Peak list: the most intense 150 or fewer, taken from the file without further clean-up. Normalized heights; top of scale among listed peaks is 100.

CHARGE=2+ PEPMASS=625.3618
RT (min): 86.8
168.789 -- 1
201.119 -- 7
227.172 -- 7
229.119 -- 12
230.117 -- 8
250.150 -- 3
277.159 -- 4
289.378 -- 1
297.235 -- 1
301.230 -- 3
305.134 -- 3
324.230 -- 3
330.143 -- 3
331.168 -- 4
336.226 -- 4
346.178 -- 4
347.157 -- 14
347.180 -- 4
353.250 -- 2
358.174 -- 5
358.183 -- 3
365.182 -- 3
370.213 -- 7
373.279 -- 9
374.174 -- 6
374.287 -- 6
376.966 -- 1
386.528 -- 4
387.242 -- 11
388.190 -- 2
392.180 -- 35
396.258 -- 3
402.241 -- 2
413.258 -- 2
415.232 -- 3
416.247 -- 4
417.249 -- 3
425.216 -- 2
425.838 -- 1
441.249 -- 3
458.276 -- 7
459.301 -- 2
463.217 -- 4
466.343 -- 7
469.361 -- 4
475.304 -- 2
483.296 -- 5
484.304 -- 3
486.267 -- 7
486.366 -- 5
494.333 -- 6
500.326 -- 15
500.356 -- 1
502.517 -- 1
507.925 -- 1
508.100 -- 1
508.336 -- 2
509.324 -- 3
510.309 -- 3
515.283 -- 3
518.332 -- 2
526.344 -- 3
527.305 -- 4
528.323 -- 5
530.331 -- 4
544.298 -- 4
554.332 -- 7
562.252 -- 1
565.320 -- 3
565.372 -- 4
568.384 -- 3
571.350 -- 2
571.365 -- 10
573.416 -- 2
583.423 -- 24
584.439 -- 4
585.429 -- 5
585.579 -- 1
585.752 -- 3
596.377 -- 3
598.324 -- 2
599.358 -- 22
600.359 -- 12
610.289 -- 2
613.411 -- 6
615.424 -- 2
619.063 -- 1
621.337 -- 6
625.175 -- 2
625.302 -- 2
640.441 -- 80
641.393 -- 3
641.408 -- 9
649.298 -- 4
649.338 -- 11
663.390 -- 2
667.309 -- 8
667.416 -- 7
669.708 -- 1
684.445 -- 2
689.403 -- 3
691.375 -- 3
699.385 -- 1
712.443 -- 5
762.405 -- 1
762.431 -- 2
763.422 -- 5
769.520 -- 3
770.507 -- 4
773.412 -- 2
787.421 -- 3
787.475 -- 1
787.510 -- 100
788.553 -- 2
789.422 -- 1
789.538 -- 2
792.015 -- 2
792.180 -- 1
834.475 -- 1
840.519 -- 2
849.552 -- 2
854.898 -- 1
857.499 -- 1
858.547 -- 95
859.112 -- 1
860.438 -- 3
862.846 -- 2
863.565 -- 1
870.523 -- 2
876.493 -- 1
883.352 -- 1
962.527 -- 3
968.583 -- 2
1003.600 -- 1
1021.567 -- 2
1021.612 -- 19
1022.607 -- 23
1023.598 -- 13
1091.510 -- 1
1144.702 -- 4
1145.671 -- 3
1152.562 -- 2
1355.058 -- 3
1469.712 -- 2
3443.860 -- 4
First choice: DLYAFGPLLIK (high, 99%)
Formula: C62H96N12O15
Theoretical neutral mass: 1248.7118 Da
Intensity explained: 48%
Backbone bonds with an ion: 7 of 10
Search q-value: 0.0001
Observed mass: 1248.709 Da
Order taken from the database: D1-L2, L9-K11
Annotation: {"373.279": "y3", "486.366": "y4", "583.423": "y5", "640.441": "y6", "787.510": "y7", "858.547": "y8", "1021.612": "y9", "229.119": "b2", "392.180": "b3", "463.217": "b4", "610.289": "b5", "667.309": "b6", "374.174": "b3-H2O", "649.298": "b6-H2O", "324.230": "int. PLL", "415.232": "int. FGPL", "1022.607": "y9 M+1"}

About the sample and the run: Species of origin: Adineta vaga. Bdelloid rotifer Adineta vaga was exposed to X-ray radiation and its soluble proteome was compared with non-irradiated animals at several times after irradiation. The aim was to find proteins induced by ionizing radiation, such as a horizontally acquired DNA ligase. The sample: material: whole animal soluble protein extract. Protease used: trypsin. The instrument was timsTOF Pro.